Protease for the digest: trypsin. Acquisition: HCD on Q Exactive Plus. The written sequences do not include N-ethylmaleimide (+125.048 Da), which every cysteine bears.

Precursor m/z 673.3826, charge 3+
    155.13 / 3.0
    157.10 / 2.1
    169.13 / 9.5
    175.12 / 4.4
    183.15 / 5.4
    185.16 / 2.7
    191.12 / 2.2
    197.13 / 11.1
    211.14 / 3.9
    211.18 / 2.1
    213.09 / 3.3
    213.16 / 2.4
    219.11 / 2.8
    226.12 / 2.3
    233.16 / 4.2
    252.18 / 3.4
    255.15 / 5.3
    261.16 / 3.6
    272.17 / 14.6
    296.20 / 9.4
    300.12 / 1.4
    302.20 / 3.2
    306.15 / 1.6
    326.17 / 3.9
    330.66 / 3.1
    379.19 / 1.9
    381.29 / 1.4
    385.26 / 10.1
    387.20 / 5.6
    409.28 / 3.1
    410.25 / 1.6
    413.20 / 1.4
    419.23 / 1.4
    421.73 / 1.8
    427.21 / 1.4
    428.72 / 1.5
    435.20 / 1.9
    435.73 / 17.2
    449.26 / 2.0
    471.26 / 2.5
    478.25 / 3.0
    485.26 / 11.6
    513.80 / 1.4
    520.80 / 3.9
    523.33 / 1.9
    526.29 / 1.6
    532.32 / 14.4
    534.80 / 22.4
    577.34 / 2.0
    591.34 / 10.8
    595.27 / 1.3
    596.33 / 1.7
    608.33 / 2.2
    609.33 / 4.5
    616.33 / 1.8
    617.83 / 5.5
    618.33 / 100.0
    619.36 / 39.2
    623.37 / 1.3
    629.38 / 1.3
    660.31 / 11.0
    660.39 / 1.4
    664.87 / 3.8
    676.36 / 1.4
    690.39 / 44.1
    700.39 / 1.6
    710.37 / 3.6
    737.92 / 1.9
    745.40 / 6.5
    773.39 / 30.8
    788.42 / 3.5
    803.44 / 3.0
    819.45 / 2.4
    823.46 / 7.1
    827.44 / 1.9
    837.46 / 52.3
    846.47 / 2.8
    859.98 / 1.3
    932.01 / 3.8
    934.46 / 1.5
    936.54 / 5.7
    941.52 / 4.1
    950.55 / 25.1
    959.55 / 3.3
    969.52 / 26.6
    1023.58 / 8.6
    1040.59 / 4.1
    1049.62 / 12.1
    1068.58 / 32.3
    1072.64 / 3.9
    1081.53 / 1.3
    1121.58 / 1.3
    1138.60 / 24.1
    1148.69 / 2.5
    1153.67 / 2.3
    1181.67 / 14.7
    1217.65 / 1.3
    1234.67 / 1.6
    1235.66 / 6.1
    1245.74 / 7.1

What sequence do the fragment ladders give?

The precursor has m/z 673.3826 and charge 3+, which gives a neutral mass of 2017.126 Da.

Beginning at water plus a proton (19.018), read the y ions from the C-terminus:
y1 175.12: +156.10 = R
y2 272.17: +97.05 = P
y3 385.26: +113.09 = L/I
y4 532.32: +147.06 = F
y5 619.36: +87.04 = S
y6 690.39: +71.03 = A
y7 837.46: +147.07 = F
y8 950.55: +113.09 = L/I
y9 1049.62: +99.07 = V
y10 1148.69: +99.07 = V
y11 1245.74: +97.05 = P
Last y ion to whole peptide (MH+): 772.39 = unidentified residues

b series, read from the N-terminus, starting from a proton (1.007):
b? 435.20: +434.19 = unidentified residues
b? 660.31: +225.11 = a gap, perhaps P + Q
b? 773.39: +113.08 = L/I
b? 969.52: +196.13 = a gap, perhaps P + V
b? 1068.58: +99.06 = V
b? 1181.67: +113.09 = L/I

Reading, N- to C-terminus: [434.19][225.11]LPVVLFASFLPR (unresolved stretches are given as masses). Each L may be isoleucine.

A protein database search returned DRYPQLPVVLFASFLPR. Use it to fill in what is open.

- DRY: calculated 434.191, observed 434.19
- PQ: calculated 225.111, observed 225.11
Whole peptide: calculated 2017.115 Da, measured 2017.126.

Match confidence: 0.99
Peaks accounted for:
- y1, 175.12
- y2, 272.17
- y3, 385.26
- y4, 532.32
- y5, 619.36
- y6, 690.39
- y7, 837.46
- y7++, 419.23
- y8, 950.55
- y9, 1049.62
- y10, 1148.69
- y11, 1245.74
- y11++, 623.37
- b3, 435.20
- b5, 660.31
- b5++, 330.66
- b6, 773.39
- b6++, 387.20
- b7++, 435.73
- b8, 969.52
- b8++, 485.26
- b9, 1068.58
- b9++, 534.80
- b10, 1181.67
- b10++, 591.34
- b11++, 664.87
- b12++, 700.39
- y2-NH3, 255.15
- y7-H2O, 819.45
- b7-NH3++, 427.21
- b9-NH3++, 526.29
- a6, 745.40
- a8, 941.52
- a9, 1040.59
- a10, 1153.67
- internal PV-CO, 169.13
- internal LP-CO, 183.15
- internal VL-CO, 185.16
- internal FA-CO, 191.12
- internal PV, 197.13
- internal LP, 211.14
- internal VL, 213.16
- internal FA, 219.11
- internal PQ, 226.12
- internal LF-CO, 233.16
- internal LF, 261.16
- internal PVV, 296.20
- internal FAS, 306.15
- internal LPVV, 409.28